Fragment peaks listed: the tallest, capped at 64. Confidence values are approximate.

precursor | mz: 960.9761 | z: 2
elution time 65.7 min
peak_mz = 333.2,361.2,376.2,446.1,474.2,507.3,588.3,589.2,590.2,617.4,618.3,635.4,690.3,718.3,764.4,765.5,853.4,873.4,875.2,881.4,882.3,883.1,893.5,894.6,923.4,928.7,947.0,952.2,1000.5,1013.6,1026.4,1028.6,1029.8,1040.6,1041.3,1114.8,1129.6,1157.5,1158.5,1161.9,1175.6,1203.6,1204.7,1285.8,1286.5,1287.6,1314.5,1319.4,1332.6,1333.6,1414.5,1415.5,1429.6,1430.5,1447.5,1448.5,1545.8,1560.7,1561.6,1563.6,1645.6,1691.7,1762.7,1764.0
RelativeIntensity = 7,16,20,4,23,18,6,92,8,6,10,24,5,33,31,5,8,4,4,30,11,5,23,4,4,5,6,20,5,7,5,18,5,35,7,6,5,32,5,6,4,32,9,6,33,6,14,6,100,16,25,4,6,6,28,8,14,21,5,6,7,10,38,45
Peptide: (tmt)-MLDEYFEEQMK(tmt)
Confidence: very strong, 99%
Share of listed intensity explained: 81% | Backbone bonds with an ion: 10 of 10 | Source protein: Probable ATP-dependent RNA helicase DDX27 (DDX27, Q96GQ7) | Taxon: Homo sapiens | Neutral mass: 1919.938 Da | Order taken from the database: none
Labelled peaks:
y1: 376.2
y2: 507.3
y3: 635.4
y4: 764.4
y5: 893.5
y6: 1040.6
y7: 1203.6
y8: 1332.6
y9: 1447.5
y10: 1560.7
b1: 361.2
b2: 474.2
b3: 589.2
b4: 718.3
b5: 881.4
b6: 1028.6
b7: 1157.5
b8: 1286.5
b9: 1414.5
b10: 1545.8
y3-H2O: 617.4
y3-NH3: 618.3
y8-H2O: 1314.5
y9-H2O: 1429.6
y9-NH3: 1430.5
a1: 333.2
a2: 446.1
a4: 690.3
a5: 853.4
a6: 1000.5
a7: 1129.6
precursor-H2O++: 952.2
b3 iso1: 590.2
y4 iso1: 765.5
b5 iso1: 882.3
y5 iso1: 894.6
b7 iso1: 1158.5
y7 iso1: 1204.7
b8 iso1: 1287.6
y8 iso1: 1333.6
b9 iso1: 1415.5
y9 iso1: 1448.5
y10 iso1: 1561.6

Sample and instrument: Species sampled: Homo sapiens. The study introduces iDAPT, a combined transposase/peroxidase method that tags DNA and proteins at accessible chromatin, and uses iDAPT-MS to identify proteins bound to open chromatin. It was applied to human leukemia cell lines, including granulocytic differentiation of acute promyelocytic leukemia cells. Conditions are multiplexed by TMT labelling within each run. Conditions of this sample: material: nuclear lysate; extract: streptavidin enrichment of biotin-tagged chromatin proteins. Digestion of the proteins employed trypsin. How were the spectra acquired? On LTQ Orbitrap, using CID. Low-resolution MS/MS; allow 0.5 m/z on fragment masses.